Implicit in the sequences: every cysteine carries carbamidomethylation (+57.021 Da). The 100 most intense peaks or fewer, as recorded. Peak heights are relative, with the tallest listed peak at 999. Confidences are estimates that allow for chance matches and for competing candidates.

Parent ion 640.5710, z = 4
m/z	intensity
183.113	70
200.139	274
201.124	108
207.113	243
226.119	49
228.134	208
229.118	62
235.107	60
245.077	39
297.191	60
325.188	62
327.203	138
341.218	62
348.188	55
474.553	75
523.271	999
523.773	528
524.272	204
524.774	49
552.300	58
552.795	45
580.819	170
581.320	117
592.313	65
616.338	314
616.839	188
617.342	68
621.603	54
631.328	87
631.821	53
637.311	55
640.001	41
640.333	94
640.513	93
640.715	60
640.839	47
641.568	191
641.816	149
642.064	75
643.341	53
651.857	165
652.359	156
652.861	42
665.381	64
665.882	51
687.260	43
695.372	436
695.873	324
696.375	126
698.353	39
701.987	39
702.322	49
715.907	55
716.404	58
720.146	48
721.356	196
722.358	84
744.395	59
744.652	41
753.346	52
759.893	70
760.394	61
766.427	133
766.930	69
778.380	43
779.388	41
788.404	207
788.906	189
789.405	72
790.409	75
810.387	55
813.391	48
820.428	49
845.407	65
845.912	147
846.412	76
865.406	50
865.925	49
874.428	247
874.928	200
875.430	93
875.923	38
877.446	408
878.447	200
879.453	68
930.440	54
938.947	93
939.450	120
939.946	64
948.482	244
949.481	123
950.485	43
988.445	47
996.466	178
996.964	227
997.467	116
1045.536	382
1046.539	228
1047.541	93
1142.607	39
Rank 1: NLVGALDEGDGESAAGSGGGRWRLSK, probability 99%
Modifications: none
Molecular formula: C106H171N35O39
Theoretical neutral mass: 2558.2473 Da
Precursor error: +2.9 ppm
Backbone bonds with an ion: 13 of 25
Organism: Homo sapiens
Neutral mass: 2558.255 Da
Order taken from the database: N1-L2, G4-L6, S17-K26
Ions assigned: 695.372 y14^2 | 695.873 y14^2 isotope | 616.338 y12^2 | 200.139 a2 | 874.428 y18^2 | 996.964 y20^2 isotope | 228.134 b2 | 788.404 y16^2 | 874.928 y18^2 isotope | 788.906 y16^2 isotope | 616.839 y12^2 isotope | 996.466 y20^2 | 580.819 y11^2 | 651.857 y13^2 | 652.359 y13^2 isotope | 845.912 y17^2 | 327.203 b3 | 696.375 y14^2 2nd isotope | 939.450 y19^2 isotope | 581.320 y11^2 isotope | 997.467 y20^2 2nd isotope | 875.430 y18^2 2nd isotope | 938.947 y19^2 | 846.412 y17^2 isotope | 789.405 y16^2 2nd isotope | 759.893 y15^2 | 617.342 y12^2 2nd isotope | 939.946 y19^2 2nd isotope | 341.218 int(LVGA) | 760.394 y15^2 isotope | 552.300 y10^2 | 930.440 y19-17^2 | 643.341 y13-17^2 | 865.925 y18-17^2 | 652.861 y13^2 2nd isotope | 1142.607 y11-18

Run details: Taxon: Homo sapiens. Proteins were digested with trypsin. The method of fragmentation was HCD.